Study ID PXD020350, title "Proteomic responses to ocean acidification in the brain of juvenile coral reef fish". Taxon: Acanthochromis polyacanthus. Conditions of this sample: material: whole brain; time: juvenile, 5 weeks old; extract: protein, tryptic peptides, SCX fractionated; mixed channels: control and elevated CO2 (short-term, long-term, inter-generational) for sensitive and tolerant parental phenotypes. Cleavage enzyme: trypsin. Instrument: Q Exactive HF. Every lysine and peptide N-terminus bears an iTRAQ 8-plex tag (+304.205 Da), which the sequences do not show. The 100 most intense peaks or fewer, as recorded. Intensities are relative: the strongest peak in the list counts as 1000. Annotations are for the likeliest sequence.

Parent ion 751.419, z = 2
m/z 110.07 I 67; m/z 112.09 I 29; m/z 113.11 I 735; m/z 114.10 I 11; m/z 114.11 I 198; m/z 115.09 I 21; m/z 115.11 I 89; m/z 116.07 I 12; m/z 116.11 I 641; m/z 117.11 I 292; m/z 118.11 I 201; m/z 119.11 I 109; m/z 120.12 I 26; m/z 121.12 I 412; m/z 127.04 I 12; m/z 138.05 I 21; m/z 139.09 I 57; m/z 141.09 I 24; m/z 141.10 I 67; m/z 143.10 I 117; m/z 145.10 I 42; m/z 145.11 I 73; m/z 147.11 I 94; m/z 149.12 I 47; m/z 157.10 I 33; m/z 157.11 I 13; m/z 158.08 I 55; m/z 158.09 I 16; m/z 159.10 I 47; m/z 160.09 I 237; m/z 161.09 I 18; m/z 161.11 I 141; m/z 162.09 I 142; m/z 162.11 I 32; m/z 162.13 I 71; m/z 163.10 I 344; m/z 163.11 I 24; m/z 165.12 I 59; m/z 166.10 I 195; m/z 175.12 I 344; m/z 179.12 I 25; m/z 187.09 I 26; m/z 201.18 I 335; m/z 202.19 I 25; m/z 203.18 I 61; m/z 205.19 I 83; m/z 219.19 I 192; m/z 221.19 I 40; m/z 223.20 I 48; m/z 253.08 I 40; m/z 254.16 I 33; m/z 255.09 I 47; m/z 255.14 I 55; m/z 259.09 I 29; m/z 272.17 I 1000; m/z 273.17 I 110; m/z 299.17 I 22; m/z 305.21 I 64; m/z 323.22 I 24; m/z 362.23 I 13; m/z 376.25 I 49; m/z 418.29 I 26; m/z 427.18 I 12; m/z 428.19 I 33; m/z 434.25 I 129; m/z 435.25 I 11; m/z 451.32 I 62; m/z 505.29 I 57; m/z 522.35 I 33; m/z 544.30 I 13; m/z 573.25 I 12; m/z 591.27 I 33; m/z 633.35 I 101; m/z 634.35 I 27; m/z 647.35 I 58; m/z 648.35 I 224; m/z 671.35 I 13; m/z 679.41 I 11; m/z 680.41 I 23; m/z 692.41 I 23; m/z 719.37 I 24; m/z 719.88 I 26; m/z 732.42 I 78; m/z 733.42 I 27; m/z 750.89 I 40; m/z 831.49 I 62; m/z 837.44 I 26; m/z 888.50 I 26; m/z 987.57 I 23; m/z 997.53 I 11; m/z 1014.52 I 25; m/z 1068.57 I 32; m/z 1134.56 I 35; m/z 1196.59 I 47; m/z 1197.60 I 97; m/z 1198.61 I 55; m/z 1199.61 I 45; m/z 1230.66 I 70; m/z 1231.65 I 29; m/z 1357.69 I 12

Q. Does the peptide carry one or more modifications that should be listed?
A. Nope.

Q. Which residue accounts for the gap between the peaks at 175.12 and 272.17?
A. They sit 97.05 apart, and that matches proline (P) (residue mass 97.05).

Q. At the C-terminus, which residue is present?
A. Arginine, R.

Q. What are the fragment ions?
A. imm(R-NH3) 112.09 | reporter 113.11 | reporter 114.10 | reporter 114.11 | reporter 115.11 | reporter 116.11 | reporter 117.11 | reporter 118.11 | reporter 119.11 | reporter 120.12 | reporter 121.12 | y1-H2O 157.11 | y1-NH3 158.09 | y1 175.12 | y2-H2O 254.16 | y2-NH3 255.14 | y2 272.17 | y2 13C 273.17 | tag ion 305.21 | b1 434.25 | b1 13C 435.25 | b2 505.29 | b3 633.35 | b3 13C 634.35 | y6 671.35 | b4 732.42 | b4 13C 733.42 | b5 831.49 | b6 888.50 | b7 987.57 | y9 997.53 | y10 1068.57 | b9 1230.66 | b9 13C 1231.65

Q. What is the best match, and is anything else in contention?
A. {"EAQVVGVQDPR": 0.99}

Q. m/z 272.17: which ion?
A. Ion: y2. m/z: 272.17. Corresponds to the last 2 residues (PR), charge 1+.